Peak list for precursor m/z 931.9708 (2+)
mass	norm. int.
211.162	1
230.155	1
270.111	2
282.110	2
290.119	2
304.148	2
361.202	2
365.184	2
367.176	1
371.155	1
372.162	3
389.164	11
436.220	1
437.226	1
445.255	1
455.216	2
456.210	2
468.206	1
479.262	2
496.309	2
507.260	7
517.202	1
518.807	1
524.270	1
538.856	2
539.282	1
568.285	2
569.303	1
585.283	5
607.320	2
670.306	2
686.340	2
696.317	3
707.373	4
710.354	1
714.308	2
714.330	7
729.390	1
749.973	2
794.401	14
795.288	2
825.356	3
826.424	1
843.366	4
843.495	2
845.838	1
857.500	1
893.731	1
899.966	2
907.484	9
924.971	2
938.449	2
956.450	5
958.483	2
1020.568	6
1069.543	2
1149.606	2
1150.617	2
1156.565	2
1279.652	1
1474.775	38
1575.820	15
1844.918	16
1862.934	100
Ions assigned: 270.111 -> b3-H2O, 365.184 -> y3, 371.155 -> b4-H2O, 389.164 -> b4, 436.220 -> y4, 468.206 -> b5-H2O, 507.260 -> y5, 585.283 -> b6, 696.317 -> b7-H2O, 707.373 -> y7, 714.330 -> b7, 794.401 -> y8, 825.356 -> b8-H2O, 843.366 -> b8, 899.966 -> precursor-CH4SO++, 907.484 -> y9, 938.449 -> b9-H2O, 956.450 -> b9, 1020.568 -> y10, 1069.543 -> b10, 1149.606 -> y11, 1150.617 -> y11 M+1, 1156.565 -> b11, 1474.775 -> y14, 1575.820 -> y15, 1862.934 -> precursor
Ranking:
1. GTETPVEELISTVAAAM(ox)K (almost certain, 99%)
PTMs: oxidation on M17; Monoisotopic mass: 1861.9343 Da; Precursor mass error: -3.9 ppm; Backbone bonds with an ion: 11 of 17; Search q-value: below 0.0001; Protein match: Small ribosomal subunit protein bS6 (rpsF, B2UL25); Residues: 14-31; Protein's organism: Akkermansia muciniphila; Measured neutral mass: 1861.927 Da; Residues whose order the peaks leave open: G1-E3, P5-V6, T12-V13, A16-K18

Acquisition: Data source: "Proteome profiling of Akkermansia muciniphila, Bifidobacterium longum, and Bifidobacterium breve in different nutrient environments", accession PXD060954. Source organism: Akkermansia muciniphila ATCC BAA-835. Sample details: strain: ATCC BAA-835; treatment: monoculture; medium: BHI base medium; material: cell pellet; time: 24 h. Digested with trypsin. What were the spectra measured on? timsTOF Pro.